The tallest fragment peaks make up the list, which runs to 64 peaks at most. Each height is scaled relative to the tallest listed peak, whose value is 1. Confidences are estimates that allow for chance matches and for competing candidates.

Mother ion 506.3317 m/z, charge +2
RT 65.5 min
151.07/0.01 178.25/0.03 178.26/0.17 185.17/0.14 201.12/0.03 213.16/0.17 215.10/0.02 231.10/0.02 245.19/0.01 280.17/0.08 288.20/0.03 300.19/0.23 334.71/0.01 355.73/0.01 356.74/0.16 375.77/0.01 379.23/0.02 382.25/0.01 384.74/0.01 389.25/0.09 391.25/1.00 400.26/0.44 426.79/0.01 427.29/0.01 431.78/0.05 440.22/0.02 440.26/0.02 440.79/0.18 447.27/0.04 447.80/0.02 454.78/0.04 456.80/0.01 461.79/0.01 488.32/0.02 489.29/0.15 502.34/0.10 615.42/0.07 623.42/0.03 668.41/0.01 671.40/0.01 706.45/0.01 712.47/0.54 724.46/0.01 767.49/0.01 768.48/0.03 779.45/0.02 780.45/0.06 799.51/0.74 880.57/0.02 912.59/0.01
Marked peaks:
391.25 → y7-H2O^2
799.51 → y7
712.47 → y6
400.26 → y7^2
300.19 → b3
440.79 → b8^2
213.16 → b2
356.74 → y6^2
185.17 → a2
502.34 → y4
389.25 → y3
615.42 → y5
431.78 → b8-H2O^2
623.42 → b6
288.20 → y2
201.12 → internal LS
379.23 → b4-H2O
880.57 → b8
724.46 → b7
706.45 → b7-H2O
912.59 → y8
456.80 → y8^2
Top candidate: VLSPILTRL
Certainty: firm
Alternative assignments: none in contention
Mods: none; Monoisotopic mass: 1010.6488 Da; Mass error: +0.0 ppm; Matched intensity: 82%; Cleavages seen: 8 of 8; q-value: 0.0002; Protein match: Mesoderm-specific transcript homolog protein (MEST, Q5EB52); Protein's organism: Homo sapiens; Measured neutral mass: 1010.649 Da; Order not fixed by the main ion series: none

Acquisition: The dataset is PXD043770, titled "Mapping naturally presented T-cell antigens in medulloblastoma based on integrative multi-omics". The sample under study is from Homo sapiens. Conditions of this sample: material: brain tumor tissue; clinical group: medulloblastoma; extract: HLA class I immunoprecipitation (W6/32). The peptides were not produced by a protease digestion step. Acquisition details: instrument Orbitrap Fusion Lumos, fragmentation CID.